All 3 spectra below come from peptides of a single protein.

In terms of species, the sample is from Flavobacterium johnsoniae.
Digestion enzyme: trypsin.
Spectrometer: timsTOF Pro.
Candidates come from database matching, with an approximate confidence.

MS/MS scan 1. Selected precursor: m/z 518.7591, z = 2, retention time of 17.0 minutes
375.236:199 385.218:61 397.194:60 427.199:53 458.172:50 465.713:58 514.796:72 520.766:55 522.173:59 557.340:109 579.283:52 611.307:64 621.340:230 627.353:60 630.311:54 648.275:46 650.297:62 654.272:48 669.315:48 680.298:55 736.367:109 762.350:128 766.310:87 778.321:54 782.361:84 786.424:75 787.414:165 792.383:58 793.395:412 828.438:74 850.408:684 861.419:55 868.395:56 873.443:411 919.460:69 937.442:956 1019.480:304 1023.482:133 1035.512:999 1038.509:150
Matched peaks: y9+ = 937.442, y8+ = 850.408, y7+ = 793.395, y9-CH4SO+ = 873.443, y5+ = 621.340, y3+ = 375.236, y6+ = 736.367, y5-CH4SO+ = 557.340, y7++ = 397.194
Rank 1: VSGGDVM(ox)LSR (99%)

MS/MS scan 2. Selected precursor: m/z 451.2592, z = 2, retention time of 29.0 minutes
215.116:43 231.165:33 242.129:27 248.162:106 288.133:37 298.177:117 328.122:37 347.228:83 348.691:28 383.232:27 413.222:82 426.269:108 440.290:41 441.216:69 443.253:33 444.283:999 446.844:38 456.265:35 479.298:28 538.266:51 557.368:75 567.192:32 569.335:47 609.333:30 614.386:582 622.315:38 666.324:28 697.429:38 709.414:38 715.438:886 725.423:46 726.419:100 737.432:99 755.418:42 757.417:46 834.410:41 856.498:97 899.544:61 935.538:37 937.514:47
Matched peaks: y4+ = 444.283, y7+ = 715.438, y6+ = 614.386, internal-PVT = 298.177, y4-H2O+ = 426.269, y2+ = 248.162, y3+ = 347.228, y5+ = 557.368, b7+ = 755.418, y7-H2O+ = 697.429, b2+ = 288.133
Rank 1: WTGIPVTK (99%)

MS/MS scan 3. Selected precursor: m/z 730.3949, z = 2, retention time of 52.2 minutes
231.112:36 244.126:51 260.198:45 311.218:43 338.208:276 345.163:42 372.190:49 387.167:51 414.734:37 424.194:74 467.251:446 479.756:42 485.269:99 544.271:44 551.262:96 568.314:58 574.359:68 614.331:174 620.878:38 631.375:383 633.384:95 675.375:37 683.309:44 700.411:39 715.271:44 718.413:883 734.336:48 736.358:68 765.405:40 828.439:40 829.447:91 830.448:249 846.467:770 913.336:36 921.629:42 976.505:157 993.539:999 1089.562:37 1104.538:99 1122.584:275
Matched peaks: y9+ = 993.539, y7+ = 718.413, y8+ = 846.467, b4+ = 467.251, y6+ = 631.375, b3+ = 338.208, y10+ = 1122.584, y9-NH3+ = 976.505, y8-NH3+ = 829.447, y5+ = 574.359, internal-GNSL = 372.190, y2+ = 260.198, y8-H2O++ = 414.734
Rank 1: (pyro)-QLLEFQSGNSLIK (99%)

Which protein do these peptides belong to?
Chaperone protein ClpB (clpB, A5FED1).

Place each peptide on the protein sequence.
VSGGDVMLSR (74-83), QLLEFQSGNSLIK (514-526), WTGIPVTK (541-548).

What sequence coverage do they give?
Coverage by residue: 31 of 867 (4%).